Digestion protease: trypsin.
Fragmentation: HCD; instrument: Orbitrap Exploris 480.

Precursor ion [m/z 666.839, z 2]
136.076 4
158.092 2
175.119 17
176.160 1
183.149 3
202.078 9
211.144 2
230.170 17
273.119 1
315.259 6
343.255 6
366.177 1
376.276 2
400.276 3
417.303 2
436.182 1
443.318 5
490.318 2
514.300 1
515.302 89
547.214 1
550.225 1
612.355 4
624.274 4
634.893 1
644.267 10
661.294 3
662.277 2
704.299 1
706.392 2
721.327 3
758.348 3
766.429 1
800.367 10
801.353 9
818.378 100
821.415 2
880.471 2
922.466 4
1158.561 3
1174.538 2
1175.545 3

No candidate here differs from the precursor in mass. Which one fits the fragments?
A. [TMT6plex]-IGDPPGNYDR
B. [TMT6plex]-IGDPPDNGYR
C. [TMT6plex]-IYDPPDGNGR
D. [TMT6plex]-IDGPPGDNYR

A: [TMT6plex]-IGDPPGNYDR.

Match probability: 99%
Fragment matches: y7 at 818.378, b3 at 515.302, y1 at 175.119, whole tag at 230.170, int. PPGNYD at 644.267, y7-H2O at 800.367, y7-NH3 at 801.353, a1 at 315.259, b1 at 343.255, y5 at 624.274, b4 at 612.355, immonium Y at 136.076, b2 at 400.276, b9 at 1158.561, y6 at 721.327, b7 at 880.471, y1-NH3 at 158.092, y2-NH3 at 273.119, int. PGNYD at 547.214, y4-NH3 at 550.225, b6 at 766.429, y6-NH3 at 704.299, int. PPGN at 366.177, y3-NH3 at 436.182